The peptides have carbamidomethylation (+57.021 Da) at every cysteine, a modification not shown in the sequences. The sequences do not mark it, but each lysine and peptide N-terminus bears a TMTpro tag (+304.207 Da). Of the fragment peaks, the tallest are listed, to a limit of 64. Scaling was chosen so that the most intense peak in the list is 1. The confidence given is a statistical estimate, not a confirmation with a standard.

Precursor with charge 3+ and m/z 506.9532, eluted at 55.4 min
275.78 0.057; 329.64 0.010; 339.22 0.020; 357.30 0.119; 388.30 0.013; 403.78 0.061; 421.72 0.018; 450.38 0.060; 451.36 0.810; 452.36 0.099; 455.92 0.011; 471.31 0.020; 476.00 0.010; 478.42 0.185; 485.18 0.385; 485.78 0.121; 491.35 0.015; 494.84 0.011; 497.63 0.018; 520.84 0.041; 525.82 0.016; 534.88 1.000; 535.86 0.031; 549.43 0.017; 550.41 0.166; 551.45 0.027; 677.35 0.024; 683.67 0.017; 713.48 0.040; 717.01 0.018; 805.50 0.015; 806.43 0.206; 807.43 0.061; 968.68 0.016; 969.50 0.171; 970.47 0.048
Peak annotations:
y1	451.36
y2	550.41
y2++	275.78
y3	713.48
y3++	357.30
b2	491.35
b3	677.35
b4	806.43
b4++	403.78
b5	969.50
b5++	485.18
b6++	534.88
y1 iso1	452.36
y2 iso1	551.45
b4 iso1	807.43
b5 iso1	970.47
Proposed sequence: EGWEYVK (very high, 99%)
Formula: C59[13C]14H109N11[15N]4O19; Intensity explained: 83%; From protein: MICOS complex subunit MIC13 (MICOS13, Q5XKP0); Location: 108-114; Order not fixed by the main ion series: E1-G2

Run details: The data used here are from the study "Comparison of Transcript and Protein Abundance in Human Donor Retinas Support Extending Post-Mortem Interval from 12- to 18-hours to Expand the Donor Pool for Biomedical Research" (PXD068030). Material from Homo sapiens was analysed. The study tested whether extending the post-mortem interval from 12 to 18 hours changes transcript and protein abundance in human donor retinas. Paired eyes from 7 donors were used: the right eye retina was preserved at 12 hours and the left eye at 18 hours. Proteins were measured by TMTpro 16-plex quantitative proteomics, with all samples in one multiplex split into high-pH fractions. The sample: material: retina (macular punch inferior to fovea); mixed in multiplex: post-mortem interval 12 h and 18 h, 7 donors; fraction: high pH fraction 27% acetonitrile. Protease used: trypsin. Fragmentation by CID; spectra measured on Orbitrap Eclipse. MS2 resolution: low (0.5 m/z tolerance).